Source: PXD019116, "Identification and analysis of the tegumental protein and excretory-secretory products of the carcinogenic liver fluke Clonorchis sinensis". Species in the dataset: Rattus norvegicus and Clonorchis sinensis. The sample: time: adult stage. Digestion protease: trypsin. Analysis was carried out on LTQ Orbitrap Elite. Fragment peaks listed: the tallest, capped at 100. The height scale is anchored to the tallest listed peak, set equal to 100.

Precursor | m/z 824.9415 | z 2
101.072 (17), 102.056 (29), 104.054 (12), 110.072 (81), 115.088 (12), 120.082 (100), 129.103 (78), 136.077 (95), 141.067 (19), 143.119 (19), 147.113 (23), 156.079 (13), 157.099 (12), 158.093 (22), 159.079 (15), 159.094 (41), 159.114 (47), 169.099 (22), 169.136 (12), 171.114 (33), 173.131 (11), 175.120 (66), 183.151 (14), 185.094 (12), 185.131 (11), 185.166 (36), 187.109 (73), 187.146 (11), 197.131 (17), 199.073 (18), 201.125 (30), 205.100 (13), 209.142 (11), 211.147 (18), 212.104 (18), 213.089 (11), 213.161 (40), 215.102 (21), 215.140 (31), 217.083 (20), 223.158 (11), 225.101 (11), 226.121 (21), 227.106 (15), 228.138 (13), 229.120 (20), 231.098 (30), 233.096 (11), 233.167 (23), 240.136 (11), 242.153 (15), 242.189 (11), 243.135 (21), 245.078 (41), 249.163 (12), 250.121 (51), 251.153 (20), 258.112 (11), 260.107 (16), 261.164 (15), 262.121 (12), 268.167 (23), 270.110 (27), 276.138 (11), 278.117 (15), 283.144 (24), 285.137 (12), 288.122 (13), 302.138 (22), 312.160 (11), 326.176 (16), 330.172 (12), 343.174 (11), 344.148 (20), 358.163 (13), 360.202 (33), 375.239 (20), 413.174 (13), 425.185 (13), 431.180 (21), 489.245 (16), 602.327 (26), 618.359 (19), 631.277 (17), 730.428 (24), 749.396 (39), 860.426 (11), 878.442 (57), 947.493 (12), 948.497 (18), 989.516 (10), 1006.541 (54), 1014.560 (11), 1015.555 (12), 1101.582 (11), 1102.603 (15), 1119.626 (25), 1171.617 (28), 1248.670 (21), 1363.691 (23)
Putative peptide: VSVDELKEFLEQGR
Confidence: 99%
Mods: none; Chemical formula: C72H117N19O25; Precursor error: +13.1 ppm; Intensity explained: 35%; Bond coverage: 11 of 13; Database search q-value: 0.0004; Protein: Uncharacterized protein (CLF_104621, G7YNX5); Position in protein: 25-38; Observed mass: 1647.868 Da
Fragment assignments: 101.072: imm Q, 102.056: imm E, 120.082: imm F, 158.093: y1-NH3, 159.114: a2, 169.099: b2-H2O, 175.120: y1, 187.109: b2, 268.167: b3-H2O, 302.138: internal-SVD, 343.174: y3-NH3, 344.148: internal-VDE, 358.163: internal-DEL, 360.202: y3, 431.180: internal-SVDE, 489.245: y4, 602.327: y5, 749.396: y6, 860.426: y7-H2O, 878.442: y7, 989.516: y8-NH3, 1006.541: y8, 1102.603: y9-NH3, 1119.626: y9, 1248.670: y10, 1363.691: y11